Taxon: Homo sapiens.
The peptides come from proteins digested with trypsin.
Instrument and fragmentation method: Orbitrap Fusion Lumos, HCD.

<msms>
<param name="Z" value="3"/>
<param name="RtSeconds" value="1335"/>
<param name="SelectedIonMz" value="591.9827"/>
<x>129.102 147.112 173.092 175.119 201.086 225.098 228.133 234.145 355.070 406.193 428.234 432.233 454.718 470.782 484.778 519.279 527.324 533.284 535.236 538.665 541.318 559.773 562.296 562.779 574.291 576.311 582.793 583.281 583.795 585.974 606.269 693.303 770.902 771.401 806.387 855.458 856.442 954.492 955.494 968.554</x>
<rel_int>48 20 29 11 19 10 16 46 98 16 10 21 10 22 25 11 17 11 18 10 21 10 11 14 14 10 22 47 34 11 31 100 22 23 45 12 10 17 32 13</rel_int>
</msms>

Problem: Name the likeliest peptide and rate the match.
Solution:
1. AEQQKKAAIISAEGDSK (99%)

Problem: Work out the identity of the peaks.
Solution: 129.102 is y1-18, 147.112 is y1, 173.092 is a2, 201.086 is b2, 234.145 is y2, 406.193 is y4, 428.234 is b8^2+, 484.778 is b9^2+, 535.236 is y5, 541.318 is b10^2+, 585.974 is prec-18^3+, 606.269 is y6, 693.303 is y7, 770.902 is b15^2+, 771.401 is b15^2+ iso1, 806.387 is y8, 855.458 is b8, 968.554 is b9

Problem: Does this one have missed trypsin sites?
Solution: The peptide has 2, after K5 and K6.

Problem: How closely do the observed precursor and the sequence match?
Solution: The m/z calculates to 591.9829, so the error is -0.3 ppm.

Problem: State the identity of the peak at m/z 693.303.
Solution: mz=693.303; ion=y7; description=the last 7 residues (SAEGDSK), charge 1+

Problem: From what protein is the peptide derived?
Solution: Prohibitin 1 (PHB1, P35232), residues 203 to 219.